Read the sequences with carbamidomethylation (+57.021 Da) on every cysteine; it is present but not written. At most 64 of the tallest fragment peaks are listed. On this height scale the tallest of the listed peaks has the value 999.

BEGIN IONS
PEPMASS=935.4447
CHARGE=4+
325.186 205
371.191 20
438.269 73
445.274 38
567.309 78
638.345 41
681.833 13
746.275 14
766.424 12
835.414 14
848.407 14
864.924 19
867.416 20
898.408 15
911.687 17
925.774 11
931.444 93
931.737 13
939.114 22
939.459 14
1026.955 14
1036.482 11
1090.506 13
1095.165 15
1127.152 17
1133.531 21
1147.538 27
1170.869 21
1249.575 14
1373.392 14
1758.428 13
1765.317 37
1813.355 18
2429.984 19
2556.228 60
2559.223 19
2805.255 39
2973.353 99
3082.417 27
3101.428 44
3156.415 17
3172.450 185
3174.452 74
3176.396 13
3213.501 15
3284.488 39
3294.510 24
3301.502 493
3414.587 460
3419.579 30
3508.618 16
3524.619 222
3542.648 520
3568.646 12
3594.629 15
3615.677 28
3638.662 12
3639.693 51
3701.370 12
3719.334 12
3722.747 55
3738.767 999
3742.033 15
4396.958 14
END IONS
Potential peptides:
1. (+26.02)-VAQLEAQCQEPCKDTVQIHDITGKDCQDIANK (confidence 35%)
2. none of these (confidence 65%)
Precursor neutral mass: 3737.750 Da
Fragment annotation: 325.186: b3+, 371.191: int. QLE, 438.269: b4+, 445.274: y4+, 567.309: b5+, 638.345: b6+, 681.833: y12++, 766.424: b7+, 848.407: y7+, 1036.482: b9-H2O+, 1249.575: y11+, 2556.228: y22+, 2973.353: y25+, 3101.428: y26+, 3172.450: y27+, 3284.488: y28-NH3+, 3294.510: b28+, 3301.502: y28+, 3414.587: y29+, 3524.619: y30-H2O+, 3542.648: y30+, 3738.767: precursor+

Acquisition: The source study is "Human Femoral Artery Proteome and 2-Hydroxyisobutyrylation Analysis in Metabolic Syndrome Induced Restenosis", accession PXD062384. The sample was sourced from Homo sapiens. Digested with trypsin. Measured on timsTOF Pro. These are deconvoluted peaks, so an ion of higher charge, the precursor included, can appear at its 1+ m/z.